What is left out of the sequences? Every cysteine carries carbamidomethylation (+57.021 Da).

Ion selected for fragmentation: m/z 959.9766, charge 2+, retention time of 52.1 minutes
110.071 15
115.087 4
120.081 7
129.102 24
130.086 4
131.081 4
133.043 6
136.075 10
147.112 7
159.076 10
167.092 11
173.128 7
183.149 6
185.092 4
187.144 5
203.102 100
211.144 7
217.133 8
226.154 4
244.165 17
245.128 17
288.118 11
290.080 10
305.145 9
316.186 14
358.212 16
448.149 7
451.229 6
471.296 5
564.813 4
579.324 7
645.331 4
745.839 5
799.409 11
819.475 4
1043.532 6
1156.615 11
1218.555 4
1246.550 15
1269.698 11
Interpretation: SAECPGPAQKGYPFILPS, probable
PTMs: only the fixed ones; Bonds covered: 7 of 17
Ions assigned: 120.081 is imm. F, 131.081 is a2, 133.043 is imm. C(cam), 136.075 is imm. Y, 159.076 is b2, 183.149 is LP-28 internal, 185.092 is y2-18, 203.102 is y2, 211.144 is LP internal, 217.133 is PF-28 internal, 245.128 is PF internal, 288.118 is b3, 290.080 is EC internal, 316.186 is y3, 358.212 is PFI internal, 448.149 is b4, 451.229 is PGPAQ internal, 471.296 is PFIL internal, 579.324 is PGPAQK internal, 645.331 is PAQKGY internal, 745.839 is b14(2+), 1218.555 is a12, 1246.550 is b12

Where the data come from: The digestion used trypsin. Tandem mass spectra were obtained on Q Exactive HF-X.